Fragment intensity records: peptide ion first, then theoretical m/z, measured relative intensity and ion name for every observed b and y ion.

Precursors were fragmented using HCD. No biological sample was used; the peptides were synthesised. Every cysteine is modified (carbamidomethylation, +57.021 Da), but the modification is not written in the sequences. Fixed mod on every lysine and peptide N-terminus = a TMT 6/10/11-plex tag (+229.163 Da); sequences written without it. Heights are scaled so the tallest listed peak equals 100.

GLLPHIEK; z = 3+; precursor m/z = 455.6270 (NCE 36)
[513.360,100] = b3
[505.318,45] = y2
[400.276,33] = b2
[618.402,33] = y3
[376.276,17] = y1
[374.239,11] = b5^2+
[610.413,7] = b4
[755.461,7] = y4
[378.234,5] = y4^2+
[287.192,4] = b1
[426.761,4] = y5^2+
[747.471,4] = b5
[852.514,3] = y5

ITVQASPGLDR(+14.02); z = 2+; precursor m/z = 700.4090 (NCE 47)
[189.135,100] = y1
[444.302,50] = b2
[343.254,45] = b1
[671.429,29] = b4
[543.370,26] = b3
[571.320,14] = y5
[742.466,11] = b5
[729.389,6] = y7
[829.498,6] = b6
[658.352,5] = y6
[1057.564,5] = y10
[956.516,4] = y9
[304.162,3] = y2
[474.267,2] = y4
[857.448,2] = y8

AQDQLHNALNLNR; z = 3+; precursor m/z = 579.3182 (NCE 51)
[544.293,100] = b3
[301.207,44] = b1
[672.351,44] = b4
[175.119,42] = y1
[429.266,40] = b2
[785.435,11] = b5
[814.453,10] = y7
[700.410,8] = y6
[516.289,7] = y4
[289.162,5] = y2
[402.246,5] = y3
[629.373,5] = y5
[461.751,3] = b6^2+
[518.772,2] = b7^2+
[951.512,2] = y8

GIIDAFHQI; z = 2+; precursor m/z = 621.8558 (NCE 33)
[846.492,100] = b6
[556.309,70] = b8^2+
[492.279,54] = b7^2+
[699.424,44] = b5
[628.387,39] = b4
[397.219,23] = y3
[983.551,17] = b7
[260.160,12] = y2
[400.276,6] = b2
[513.360,5] = b3
[615.325,5] = y5
[544.288,2] = y4
[287.192,1] = b1
[730.352,1] = y6

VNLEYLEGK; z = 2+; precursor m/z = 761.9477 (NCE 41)
[443.282,100] = b2
[685.408,100] = b4
[433.297,68] = y2
[329.239,67] = b1
[556.366,38] = b3
[848.472,38] = b5
[562.340,37] = y3
[675.424,24] = y4
[376.276,23] = y1
[838.487,23] = y5
[961.556,12] = b6
[967.530,10] = y6
[1090.598,8] = b7
[1194.657,6] = y8
[1080.614,3] = y7
[1147.620,2] = b8

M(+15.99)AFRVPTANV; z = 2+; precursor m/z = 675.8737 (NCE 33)
[617.334,100] = b9^2+
[501.267,92] = y5
[974.542,68] = y9
[232.129,61] = y2
[377.206,45] = b1
[560.313,37] = b8^2+
[524.794,29] = b7^2+
[903.505,26] = y8
[600.335,24] = y6
[303.166,16] = y3
[448.243,16] = b2
[425.744,13] = b5^2+
[595.311,11] = b3
[756.436,11] = y7
[474.270,8] = b6^2+
[751.412,8] = b4
[850.481,8] = b5
[118.086,5] = y1
[1119.618,5] = b8

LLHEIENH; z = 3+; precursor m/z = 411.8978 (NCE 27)
[456.338,100] = b2
[361.724,68] = b4^2+
[297.202,59] = b3^2+
[156.077,45] = y1
[343.254,27] = b1
[539.808,27] = b7^2+
[482.787,23] = b6^2+
[512.246,22] = y4
[641.289,21] = y5
[270.120,20] = y2
[593.397,20] = b3
[418.266,17] = b5^2+
[399.162,15] = y3
[722.440,10] = b4

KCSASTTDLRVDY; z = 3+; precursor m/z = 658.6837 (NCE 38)
[655.345,100] = b8^2+
[665.362,64] = y5
[417.749,10] = b3^2+
[496.784,10] = b5^2+
[547.307,10] = b6^2+
[711.887,9] = b9^2+
[453.268,8] = b4^2+
[597.831,6] = b7^2+
[182.081,5] = y1
[294.218,5] = b1^2+
[374.233,5] = b2^2+
[297.108,4] = y2
[587.428,4] = b1
[1069.516,3] = y9
[552.278,2] = y4
[780.389,2] = y6
[881.436,2] = y7
[982.484,2] = y8
[1140.553,2] = y10
[1227.585,1] = y11
[1387.616,1] = y12

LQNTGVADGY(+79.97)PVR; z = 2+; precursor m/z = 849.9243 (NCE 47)
[175.119,100] = y1
[671.291,64] = y5
[343.254,58] = b1
[471.313,34] = b2
[371.240,33] = y3
[743.425,27] = b5
[585.356,19] = b3
[686.403,10] = b4
[842.493,8] = b6
[1028.557,6] = b8
[274.187,5] = y2
[1085.579,5] = b9
[614.270,4] = y4
[857.355,3] = y7
[786.318,2] = y6
[913.530,2] = b7

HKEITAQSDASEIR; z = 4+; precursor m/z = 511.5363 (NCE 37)
[427.268,100] = b3^2+
[534.334,77] = b5^2+
[569.853,63] = b6^2+
[483.810,57] = b4^2+
[575.315,55] = y5
[504.278,46] = y4
[777.374,43] = y7
[288.203,39] = y2
[690.342,27] = y6
[633.882,23] = b7^2+
[175.119,18] = y1
[285.181,17] = b3^3+
[362.747,16] = b2^2+
[734.912,15] = b9^2+
[417.246,14] = y3
[356.559,10] = b5^3+
[380.238,8] = b6^3+
[322.876,7] = b4^3+
[905.432,5] = y8
[184.118,4] = b1^2+
[367.229,4] = b1
[677.398,2] = b8^2+
[242.167,1] = b2^3+
[252.642,1] = y4^2+
[422.924,1] = b7^3+
[976.469,1] = y9

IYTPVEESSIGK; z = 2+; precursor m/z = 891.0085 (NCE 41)
[343.254,100] = b1
[506.318,66] = b2
[433.297,50] = y2
[607.365,37] = b3
[376.276,23] = y1
[720.445,17] = y5
[546.381,16] = y3
[633.413,14] = y4
[1174.652,12] = y9
[849.488,8] = y6
[978.531,7] = y7
[803.486,6] = b5
[932.529,6] = b6
[1061.572,3] = b7
[1077.599,2] = y8
[1148.604,2] = b8
[1235.636,2] = b9
[1275.699,2] = y10
[704.418,1] = b4
[1438.763,1] = y11

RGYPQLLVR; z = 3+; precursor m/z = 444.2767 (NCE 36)
[416.237,100] = b5^2+
[175.119,84] = y1
[472.779,68] = b6^2+
[500.355,60] = y4
[387.271,44] = y3
[725.467,36] = y6
[473.279,33] = y8^2+
[529.321,33] = b7^2+
[628.414,32] = y5
[222.150,21] = b2^2+
[831.467,20] = b5
[274.187,16] = y2
[352.208,16] = b4^2+
[363.237,14] = y6^2+
[945.552,14] = y8
[303.682,13] = b3^2+
[193.639,12] = b1^2+
[944.552,11] = b6
[578.856,10] = b8^2+
[606.356,7] = b3
[888.530,6] = y7
[1057.636,4] = b7
[194.139,3] = y3^2+
[386.271,3] = b1
[443.293,3] = b2
[703.409,3] = b4

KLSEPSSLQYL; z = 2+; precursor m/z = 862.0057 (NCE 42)
[594.355,100] = b7^2+
[550.839,82] = b6^2+
[507.323,46] = b5^2+
[587.428,45] = b1
[916.587,45] = b4
[650.897,21] = b8^2+
[787.544,17] = b3
[295.165,16] = y2
[700.512,16] = b2
[714.927,16] = b9^2+
[132.102,13] = y1
[1187.704,13] = b7
[1100.672,8] = b6
[1300.788,5] = b8
[1428.846,2] = b9